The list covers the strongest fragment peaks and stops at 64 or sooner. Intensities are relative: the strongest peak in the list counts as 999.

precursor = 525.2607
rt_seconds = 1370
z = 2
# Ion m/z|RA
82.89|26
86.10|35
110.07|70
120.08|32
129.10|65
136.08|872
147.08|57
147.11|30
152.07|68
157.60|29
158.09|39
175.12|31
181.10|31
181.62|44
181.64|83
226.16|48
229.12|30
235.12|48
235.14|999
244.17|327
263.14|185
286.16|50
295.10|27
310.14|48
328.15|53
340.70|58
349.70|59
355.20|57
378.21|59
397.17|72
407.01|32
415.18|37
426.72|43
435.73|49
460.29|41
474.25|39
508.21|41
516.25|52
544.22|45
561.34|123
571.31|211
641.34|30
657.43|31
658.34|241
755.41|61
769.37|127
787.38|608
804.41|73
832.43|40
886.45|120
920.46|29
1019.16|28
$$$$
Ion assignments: [(147.11, "y1 +K"), (244.17, "y2 +P"), (474.25, "y4 +TE"), (571.31, "y5 +P"), (286.16, "y5^2+"), (658.34, "y6 +S"), (787.38, "y7 +E"), (886.45, "y8 +V"), (263.14, "b2 +YV"), (129.10, "y1-H2O"), (226.16, "y2-H2O"), (355.20, "y3-H2O"), (229.12, "y4-NH3^2+"), (769.37, "y7-H2O"), (235.14, "a2"), (516.25, "precursor-H2O^2+"), (136.08, "Imm-Y")]
Peptide: YVESPTEPK 99%
Mods: none
Calculated mass: 1048.5077 Da
Explained intensity: 71%
Backbone bonds with an ion: 7 of 8
Observed mass: 1048.507 Da

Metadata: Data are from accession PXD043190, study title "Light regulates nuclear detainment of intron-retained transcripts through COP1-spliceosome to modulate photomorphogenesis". Sample species: Arabidopsis thaliana. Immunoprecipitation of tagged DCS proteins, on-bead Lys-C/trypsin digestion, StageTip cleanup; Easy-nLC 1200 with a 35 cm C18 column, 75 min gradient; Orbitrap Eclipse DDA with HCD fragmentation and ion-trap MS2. Experimental condition: genotype: DCS1 overexpression (YFP tag); treatment: immunoprecipitation bait DCS1 (YFP tag). The protease here was trypsin. Fragmented using HCD.